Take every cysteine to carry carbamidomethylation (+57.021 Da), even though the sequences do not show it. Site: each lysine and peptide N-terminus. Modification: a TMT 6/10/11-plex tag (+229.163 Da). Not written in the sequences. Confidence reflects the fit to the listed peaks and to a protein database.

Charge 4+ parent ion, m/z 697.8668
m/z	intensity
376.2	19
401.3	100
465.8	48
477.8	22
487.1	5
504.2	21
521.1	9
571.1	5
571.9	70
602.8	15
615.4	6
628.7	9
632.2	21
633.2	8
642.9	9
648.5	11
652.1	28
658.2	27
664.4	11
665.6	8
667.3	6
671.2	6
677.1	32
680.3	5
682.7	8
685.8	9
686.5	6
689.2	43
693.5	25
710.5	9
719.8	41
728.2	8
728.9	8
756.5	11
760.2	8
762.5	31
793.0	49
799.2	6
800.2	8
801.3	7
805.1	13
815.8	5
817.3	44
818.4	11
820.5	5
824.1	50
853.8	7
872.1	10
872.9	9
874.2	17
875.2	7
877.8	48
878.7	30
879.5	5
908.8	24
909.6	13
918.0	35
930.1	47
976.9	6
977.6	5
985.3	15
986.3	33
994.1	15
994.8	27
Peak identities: 376.2 -> y1 | 504.2 -> y2 | 632.2 -> y3 | 760.2 -> y4 | 817.3 -> y5 | 477.8 -> y6++ | 521.1 -> y7++ | 602.8 -> y8++ | 667.3 -> y9++ | 824.1 -> y12++ | 930.1 -> y14++ | 401.3 -> b3++ | 465.8 -> b4++ | 571.9 -> b6++ | 628.7 -> b7++ | 664.4 -> b8++ | 728.2 -> b9++ | 793.0 -> b10++ | 874.2 -> b11++ | 918.0 -> b12++ | 986.3 -> b13++ | 677.1 -> b14+++ | 762.5 -> b16+++ | 985.3 -> y15-H2O++ | 908.8 -> b12-H2O++ | 693.5 -> parent-H2O++++ | 633.2 -> y3 M+1 | 818.4 -> y5 M+1
Rank 1: VKDEPDNAQEYSHGQQQK
Match probability: 99%
Chemical formula: C111[13C]12H193N30[15N]3O40 | Calculated mass: 2787.4396 Da | Precursor error: -0.5 ppm | Bond coverage: 14 of 17 | Protein match: Zinc finger MYM-type protein 4 (Zmym4, A2A791) | Residues: 272-289 | Protein's organism: Mus musculus

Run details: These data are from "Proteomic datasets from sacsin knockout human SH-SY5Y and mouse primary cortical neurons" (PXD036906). The material is from Mus musculus. Protease: trypsin. Fragmentation was done with CID. Expect fragment mass errors of up to 0.5 m/z.